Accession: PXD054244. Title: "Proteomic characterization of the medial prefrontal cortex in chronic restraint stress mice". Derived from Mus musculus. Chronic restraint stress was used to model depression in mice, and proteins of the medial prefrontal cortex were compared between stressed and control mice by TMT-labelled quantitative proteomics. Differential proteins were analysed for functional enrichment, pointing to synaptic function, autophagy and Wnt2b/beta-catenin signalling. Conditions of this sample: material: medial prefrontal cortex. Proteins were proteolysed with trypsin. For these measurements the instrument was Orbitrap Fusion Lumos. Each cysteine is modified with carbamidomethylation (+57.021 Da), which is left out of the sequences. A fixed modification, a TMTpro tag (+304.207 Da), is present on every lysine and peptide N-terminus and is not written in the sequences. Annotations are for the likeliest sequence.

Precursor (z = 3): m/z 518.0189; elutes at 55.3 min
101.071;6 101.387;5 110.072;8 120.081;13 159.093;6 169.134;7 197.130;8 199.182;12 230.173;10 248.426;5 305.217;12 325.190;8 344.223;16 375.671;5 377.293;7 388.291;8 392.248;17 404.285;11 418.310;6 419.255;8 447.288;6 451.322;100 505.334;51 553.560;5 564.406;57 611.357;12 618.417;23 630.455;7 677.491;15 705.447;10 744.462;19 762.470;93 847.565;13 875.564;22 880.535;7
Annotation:
- y(1) +K, 451.322
- y(2) +I, 564.406
- y(3) +L, 677.491
- b(1) +S, 392.248
- b(2) +L, 505.334
- b(3) +L, 618.417
- b(4) +S, 705.447
- b(5) +G, 762.470
- b(6) +L, 875.564
- b(5)-H2O, 744.462
- a(6), 847.565
- cleaved tag, 305.217
Top hit: SLLSGLLIK
Probability: 98%
Other candidates: -
Error: +5.9 ppm | Share of listed intensity explained: 70% | Bond coverage: 8 of 8 | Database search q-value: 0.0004 | Measured neutral mass: 1551.035 Da